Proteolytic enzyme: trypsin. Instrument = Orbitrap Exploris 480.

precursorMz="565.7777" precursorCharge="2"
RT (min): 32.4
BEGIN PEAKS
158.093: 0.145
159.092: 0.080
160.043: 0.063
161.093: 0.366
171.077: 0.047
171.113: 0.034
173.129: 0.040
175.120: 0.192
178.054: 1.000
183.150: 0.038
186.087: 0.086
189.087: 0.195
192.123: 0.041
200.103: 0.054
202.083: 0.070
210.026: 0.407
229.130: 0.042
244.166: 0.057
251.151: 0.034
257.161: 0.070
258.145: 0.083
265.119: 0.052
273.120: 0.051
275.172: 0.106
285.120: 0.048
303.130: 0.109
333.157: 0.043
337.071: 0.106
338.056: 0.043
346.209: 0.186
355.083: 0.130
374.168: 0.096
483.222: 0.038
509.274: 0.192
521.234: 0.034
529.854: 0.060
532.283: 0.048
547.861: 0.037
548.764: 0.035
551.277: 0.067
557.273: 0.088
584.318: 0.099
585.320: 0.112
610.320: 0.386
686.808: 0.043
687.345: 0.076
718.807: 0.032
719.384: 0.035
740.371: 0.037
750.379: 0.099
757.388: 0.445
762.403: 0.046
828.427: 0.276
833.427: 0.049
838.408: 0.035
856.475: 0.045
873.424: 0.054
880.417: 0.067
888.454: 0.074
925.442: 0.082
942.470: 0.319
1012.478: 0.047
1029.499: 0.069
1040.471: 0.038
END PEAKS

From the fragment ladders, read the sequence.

Precursor m/z = 565.7777, charge = 2+, neutral mass = 1129.541 Da.

y series, reading in from the C-terminus, initial value water plus a proton (19.018):
y2 275.172: +256.154 = a gap, perhaps K + Q
y3 346.209: +71.037 = A
y4 509.274: +163.065 = Y
y5 610.320: +101.046 = T
y6 757.388: +147.068 = F
y7 828.427: +71.039 = A
y8 942.470: +114.043 = N
y9 1029.499: +87.029 = S
Interval from the last y ion to the full peptide (MH+): 101.05 = T

Reading the b ions from the N-terminus, with a proton (1.007) as the start:
b2 189.087: +188.080 = a gap, perhaps G + M, or S + T
b3 303.130: +114.043 = N
b4 374.168: +71.038 = A
b5 521.234: +147.066 = F

Combined: TSNAFTYA<gap 256.154>. These steps give only the mass of each gap.

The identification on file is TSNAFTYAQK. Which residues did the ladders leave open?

256.154: QK, 256.154 by calculation
Calculated mass 1129.540 Da; observed 1129.541 Da.

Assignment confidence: almost certain, 99%
Assignments:
158.09 → int NA-CO
161.09 → a2
171.08 → b2-H2O
186.09 → int NA
189.09 → b2
200.10 → int AQ
202.08 → int SN
257.16 → y2-H2O
258.15 → y2-NH3
265.12 → int TY
273.12 → int SNA
275.17 → y2
285.12 → b3-H2O
303.13 → b3
333.16 → int NAF
346.21 → y3
374.17 → b4
483.22 → int AFTY
509.27 → y4
521.23 → b5
610.32 → y5
757.39 → y6
828.43 → y7
925.44 → y8-NH3
942.47 → y8
1012.48 → y9-NH3
1029.50 → y9